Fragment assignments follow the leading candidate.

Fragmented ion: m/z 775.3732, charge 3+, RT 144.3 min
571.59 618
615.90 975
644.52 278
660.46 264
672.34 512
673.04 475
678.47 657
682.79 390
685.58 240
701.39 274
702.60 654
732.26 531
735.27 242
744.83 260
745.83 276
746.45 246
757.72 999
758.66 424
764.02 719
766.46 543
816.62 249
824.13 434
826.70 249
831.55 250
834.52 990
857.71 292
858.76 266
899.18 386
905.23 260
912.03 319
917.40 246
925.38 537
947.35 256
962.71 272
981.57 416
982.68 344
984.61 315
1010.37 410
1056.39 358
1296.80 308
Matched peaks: 678.47 is y6, 834.52 is y8 +GV, 981.57 is y9 +F, 764.02 is y14++, 701.39 is b7, 615.90 is b12++, 672.34 is b13++ +L, 745.83 is b14++ +F, 824.13 is b16++ +GV, 925.38 is b18++ +DS, 660.46 is y6-H2O, 816.62 is y8-H2O, 947.35 is y18-H2O++, 571.59 is b11-H2O++
Likeliest peptide: VSLNDGDPFTIALFGVDSDADR, uncertain, 60%; else anything else, uncertain, 40%
Neutral mass: 2323.098 Da

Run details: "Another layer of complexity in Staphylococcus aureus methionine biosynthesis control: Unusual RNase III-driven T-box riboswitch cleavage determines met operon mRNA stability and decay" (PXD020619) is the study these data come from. Origin (species): Staphylococcus aureus subsp. aureus str. Newman. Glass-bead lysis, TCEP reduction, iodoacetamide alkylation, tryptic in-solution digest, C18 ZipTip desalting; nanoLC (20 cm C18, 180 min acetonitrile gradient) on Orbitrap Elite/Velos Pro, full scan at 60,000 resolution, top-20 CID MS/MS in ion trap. Protease for the digest: trypsin. The peptide ions were fragmented by CID. Fragment m/z values are accurate only to about 0.5.